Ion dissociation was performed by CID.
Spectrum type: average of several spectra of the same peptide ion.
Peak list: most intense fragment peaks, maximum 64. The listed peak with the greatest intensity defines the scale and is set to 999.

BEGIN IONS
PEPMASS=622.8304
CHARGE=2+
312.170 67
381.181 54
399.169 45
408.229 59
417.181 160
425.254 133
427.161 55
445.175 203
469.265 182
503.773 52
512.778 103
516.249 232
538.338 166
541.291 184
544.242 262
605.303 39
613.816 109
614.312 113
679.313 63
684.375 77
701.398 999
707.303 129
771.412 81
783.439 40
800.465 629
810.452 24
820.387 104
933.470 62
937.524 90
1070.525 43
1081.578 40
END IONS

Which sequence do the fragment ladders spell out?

The uncharged mass of the precursor at m/z 622.8304 (2+) is 1243.646 Da.

y series from the C-terminal end, starting value H2O + H+ (19.018):
y2 312.170: +293.152 = a gap, perhaps H + R
y3 425.254: +113.084 = L/I
y4 538.338: +113.084 = L/I
y5 701.398: +163.060 = Y
y6 800.465: +99.067 = V
y7 937.524: +137.059 = H
y9 1081.578: +144.054 = a gap, perhaps G + S
Remaining mass between the last y ion and MH+: 163.08 = Y

Starting from a proton (1.007), the b series reads from the N-terminus:
b 445.175: +444.168 = residues not identified by this step
b 544.242: +99.067 = V
b 707.303: +163.061 = Y
b 820.387: +113.084 = L/I
b 933.470: +113.083 = L/I
b 1070.525: +137.055 = H
What remains between the final b ion and the whole peptide (MH+, less water)? 156.12 = R

Partial sequence: Y[gap 144.054]HVYLLHR. L is written for L/I.

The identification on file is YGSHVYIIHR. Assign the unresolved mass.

The gap of 144.054 is GS, calculated 144.053.
Calculated mass 1243.646 Da; observed 1243.646 Da.

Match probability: 0.99
Identified fragments: 312.170 is y2; 381.181 is int GSHV; 408.229 is y3-NH3; 417.181 is a4; 425.254 is y3; 427.161 is b4-H2O; 445.175 is b4; 469.265 is y7++; 503.773 is y8-H2O++; 512.778 is y8++; 516.249 is a5; 538.338 is y4; 541.291 is y9++; 544.242 is b5; 613.816 is prec-H2O++; 614.312 is prec-NH3++; 679.313 is a6; 684.375 is y5-NH3; 701.398 is y5; 707.303 is b6; 783.439 is y6-NH3; 800.465 is y6; 820.387 is b7; 933.470 is b8; 937.524 is y7; 1070.525 is b9; 1081.578 is y9